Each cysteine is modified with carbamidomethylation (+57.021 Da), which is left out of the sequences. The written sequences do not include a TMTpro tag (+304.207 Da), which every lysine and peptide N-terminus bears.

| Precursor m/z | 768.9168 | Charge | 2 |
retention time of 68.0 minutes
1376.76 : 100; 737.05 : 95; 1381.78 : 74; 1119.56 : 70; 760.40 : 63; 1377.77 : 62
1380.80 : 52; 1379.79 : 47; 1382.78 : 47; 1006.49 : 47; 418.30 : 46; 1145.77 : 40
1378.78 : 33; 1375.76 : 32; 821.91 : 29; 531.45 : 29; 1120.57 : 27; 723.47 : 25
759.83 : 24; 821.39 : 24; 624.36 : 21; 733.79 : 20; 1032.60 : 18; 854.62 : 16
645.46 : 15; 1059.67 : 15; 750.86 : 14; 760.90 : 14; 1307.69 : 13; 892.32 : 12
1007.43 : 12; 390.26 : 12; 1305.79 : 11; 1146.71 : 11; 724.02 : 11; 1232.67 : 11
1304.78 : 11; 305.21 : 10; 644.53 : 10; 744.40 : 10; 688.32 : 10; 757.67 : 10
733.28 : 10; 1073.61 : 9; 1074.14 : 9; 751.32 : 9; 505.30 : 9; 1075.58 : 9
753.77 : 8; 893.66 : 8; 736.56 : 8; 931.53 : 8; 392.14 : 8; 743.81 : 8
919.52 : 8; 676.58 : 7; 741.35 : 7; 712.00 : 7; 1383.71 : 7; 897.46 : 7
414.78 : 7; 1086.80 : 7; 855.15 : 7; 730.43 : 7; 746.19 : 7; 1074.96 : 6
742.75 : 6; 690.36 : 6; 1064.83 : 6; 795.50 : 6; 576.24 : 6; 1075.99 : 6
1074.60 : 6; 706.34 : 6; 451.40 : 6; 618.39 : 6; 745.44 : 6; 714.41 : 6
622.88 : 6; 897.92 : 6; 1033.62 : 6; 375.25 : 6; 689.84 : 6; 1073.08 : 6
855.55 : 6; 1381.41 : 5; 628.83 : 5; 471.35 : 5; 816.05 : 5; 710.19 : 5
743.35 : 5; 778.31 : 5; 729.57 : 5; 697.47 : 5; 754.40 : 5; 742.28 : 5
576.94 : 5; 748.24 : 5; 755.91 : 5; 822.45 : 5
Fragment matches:
392.14	y3
505.30	y4
618.39	y5
778.31	y6
892.32	y7
1006.49	y8
1119.56	y9
418.30	b1
531.45	b2
645.46	b3
919.52	b5
1032.60	b6
1145.77	b7
1305.79	b8
375.25	y3-17
759.83	precursor-18^2+
1007.43	y8 isotope
1033.62	b6 isotope
1120.57	y9 isotope
1146.71	b7 isotope
Potential peptides:
  LINNCLICGR, probability 99%
Modified residues: only the fixed ones; Elemental formula: C58[13C]7H114N18[15N]2O18S2; Theoretical neutral mass: 1535.8237 Da; Explained intensity: 25%; Cleavages seen: 8 of 9; Protein: Activating signal cointegrator 1 (TRIP4, Q15650); Residues: 180-189; Neutral mass: 1535.819 Da

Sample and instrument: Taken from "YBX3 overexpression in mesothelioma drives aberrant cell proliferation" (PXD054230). Sample species: Homo sapiens. Sample conditions: material: cultured cells; mixed conditions: mesothelioma patient-derived cell lines 7T, 8T, 13T and healthy primary control cells. Proteolysis: trypsin. How were the spectra acquired? On Orbitrap Fusion Lumos, using CID. Fragments were measured at unit resolution, so match them within 0.5 m/z.